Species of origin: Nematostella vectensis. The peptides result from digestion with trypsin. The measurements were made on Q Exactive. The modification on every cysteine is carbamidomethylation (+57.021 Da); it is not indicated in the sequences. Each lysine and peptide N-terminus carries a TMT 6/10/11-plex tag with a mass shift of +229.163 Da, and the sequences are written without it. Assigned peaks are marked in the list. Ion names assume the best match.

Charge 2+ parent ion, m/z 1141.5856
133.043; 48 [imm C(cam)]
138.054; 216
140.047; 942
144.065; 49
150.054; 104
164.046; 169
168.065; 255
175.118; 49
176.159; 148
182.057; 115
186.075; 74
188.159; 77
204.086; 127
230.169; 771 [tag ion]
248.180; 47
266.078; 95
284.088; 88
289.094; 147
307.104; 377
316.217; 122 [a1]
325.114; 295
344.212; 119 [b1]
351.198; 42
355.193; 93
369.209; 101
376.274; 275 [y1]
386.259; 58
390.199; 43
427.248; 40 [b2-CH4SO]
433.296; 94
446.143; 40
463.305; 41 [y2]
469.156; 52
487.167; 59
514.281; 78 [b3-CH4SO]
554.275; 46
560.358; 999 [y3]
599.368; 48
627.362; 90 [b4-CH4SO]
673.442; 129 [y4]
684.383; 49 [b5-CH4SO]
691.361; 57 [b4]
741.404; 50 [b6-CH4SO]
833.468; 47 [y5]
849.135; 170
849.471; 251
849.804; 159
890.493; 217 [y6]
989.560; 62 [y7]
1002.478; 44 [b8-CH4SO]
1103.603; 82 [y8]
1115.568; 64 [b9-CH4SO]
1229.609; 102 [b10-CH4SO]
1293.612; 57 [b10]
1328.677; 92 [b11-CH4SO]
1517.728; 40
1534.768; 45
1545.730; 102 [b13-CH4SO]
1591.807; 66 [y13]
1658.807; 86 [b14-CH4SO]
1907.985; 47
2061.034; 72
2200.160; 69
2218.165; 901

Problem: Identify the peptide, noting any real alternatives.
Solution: {"NM(+15.99)SLGGTCLNVGCIPSK": 0.99}